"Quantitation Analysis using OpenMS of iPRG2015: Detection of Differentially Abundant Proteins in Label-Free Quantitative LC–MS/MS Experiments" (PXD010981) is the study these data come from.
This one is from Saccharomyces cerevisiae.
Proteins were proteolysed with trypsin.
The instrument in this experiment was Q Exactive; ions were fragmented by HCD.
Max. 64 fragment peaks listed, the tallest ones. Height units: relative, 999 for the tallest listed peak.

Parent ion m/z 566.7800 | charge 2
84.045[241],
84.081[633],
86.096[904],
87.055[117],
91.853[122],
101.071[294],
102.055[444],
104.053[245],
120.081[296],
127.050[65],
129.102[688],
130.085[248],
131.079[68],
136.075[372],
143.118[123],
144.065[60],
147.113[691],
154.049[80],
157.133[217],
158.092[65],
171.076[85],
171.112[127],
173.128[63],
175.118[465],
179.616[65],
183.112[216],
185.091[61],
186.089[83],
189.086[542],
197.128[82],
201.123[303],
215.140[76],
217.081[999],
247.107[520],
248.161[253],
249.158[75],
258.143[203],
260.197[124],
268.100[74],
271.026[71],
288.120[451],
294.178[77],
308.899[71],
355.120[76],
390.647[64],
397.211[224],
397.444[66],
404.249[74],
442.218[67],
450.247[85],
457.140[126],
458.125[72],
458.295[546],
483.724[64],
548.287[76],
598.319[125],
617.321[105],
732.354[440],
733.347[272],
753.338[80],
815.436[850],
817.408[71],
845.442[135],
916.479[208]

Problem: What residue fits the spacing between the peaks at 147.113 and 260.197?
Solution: The gap is 113.084, which matches leucine or isoleucine (L/I), residue mass 113.084.

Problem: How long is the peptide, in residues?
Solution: Residue count: 11.

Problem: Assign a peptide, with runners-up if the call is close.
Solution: SEAIDGNGEIK
Confidence: good, 90%

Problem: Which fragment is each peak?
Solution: 217.081 = b2 | 86.096 = immonium L/I | 147.113 = y1 | 129.102 = y1-H2O | 84.081 = immonium K-NH3 | 189.086 = a2 | 288.120 = b3 | 102.055 = immonium E | 732.354 = y7 | 130.085 = y1-NH3 | 84.045 = immonium E-H2O | 916.479 = y9 | 845.442 = y8 | 260.197 = y2 | 87.055 = immonium N | 617.321 = y6

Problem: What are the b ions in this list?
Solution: b2 and b3.